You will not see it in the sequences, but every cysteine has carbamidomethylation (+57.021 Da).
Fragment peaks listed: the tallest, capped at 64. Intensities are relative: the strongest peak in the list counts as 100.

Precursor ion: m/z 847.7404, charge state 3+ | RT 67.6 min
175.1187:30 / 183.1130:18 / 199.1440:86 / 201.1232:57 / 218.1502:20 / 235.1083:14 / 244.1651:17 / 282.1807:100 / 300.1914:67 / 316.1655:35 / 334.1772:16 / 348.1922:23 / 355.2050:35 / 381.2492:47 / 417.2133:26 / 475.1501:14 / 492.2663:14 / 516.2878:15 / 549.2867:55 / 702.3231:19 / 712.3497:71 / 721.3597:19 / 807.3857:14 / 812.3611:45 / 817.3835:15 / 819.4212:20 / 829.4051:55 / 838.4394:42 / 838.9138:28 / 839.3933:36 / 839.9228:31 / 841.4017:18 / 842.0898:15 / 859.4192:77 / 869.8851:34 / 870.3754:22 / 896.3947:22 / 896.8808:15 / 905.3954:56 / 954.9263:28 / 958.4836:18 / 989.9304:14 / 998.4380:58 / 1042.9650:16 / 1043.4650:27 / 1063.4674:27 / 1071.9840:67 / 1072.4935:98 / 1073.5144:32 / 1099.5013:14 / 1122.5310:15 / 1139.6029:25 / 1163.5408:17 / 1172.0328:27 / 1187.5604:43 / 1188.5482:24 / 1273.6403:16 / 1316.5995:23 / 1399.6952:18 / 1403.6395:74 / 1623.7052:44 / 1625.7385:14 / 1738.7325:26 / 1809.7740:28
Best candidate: VVTVFSVADGYSENN(deam)VFYGHHAK, probability 95%
Modified residues: deamidation on N15 | Monoisotopic mass: 2540.1972 Da | Mass error: +0.9 ppm | Backbone bonds with an ion: 19 of 22 | Protein's organism: Mus musculus | Neutral mass: 2540.199 Da | Order taken from the database: G10-Y11, A22-K23
Peak assignments:
b2: 199.1440
y2-NH3: 201.1232
y2: 218.1502
int. FS: 235.1083
b3-H2O: 282.1807
b3: 300.1914
int. VFS-H2O: 316.1655
int. VFS: 334.1772
int. TVF: 348.1922
y3: 355.2050
b4-H2O: 381.2492
y4: 492.2663
y5: 549.2867
y12++: 702.3231
y6: 712.3497
y14++: 812.3611
y7: 859.4192
y15++: 869.8851
y16-H2O++: 896.3947
y16-NH3++: 896.8808
y16++: 905.3954
y17++: 954.9263
y8: 958.4836
y18-NH3++: 989.9304
y18++: 998.4380
y19-NH3++: 1063.4674
y19++: 1071.9840
y19++ iso1: 1072.4935
y9: 1073.5144
y21-NH3++: 1163.5408
y21++: 1172.0328
y10: 1187.5604
y11: 1316.5995
y12: 1403.6395
y14: 1623.7052
y15: 1738.7325
y16: 1809.7740

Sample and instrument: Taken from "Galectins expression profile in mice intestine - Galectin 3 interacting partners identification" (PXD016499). The sample comes from Mus musculus. Sample conditions: strain: C57BL/6; material: jejunum enterocytes. Digestion enzyme: trypsin. Which fragmentation method? HCD.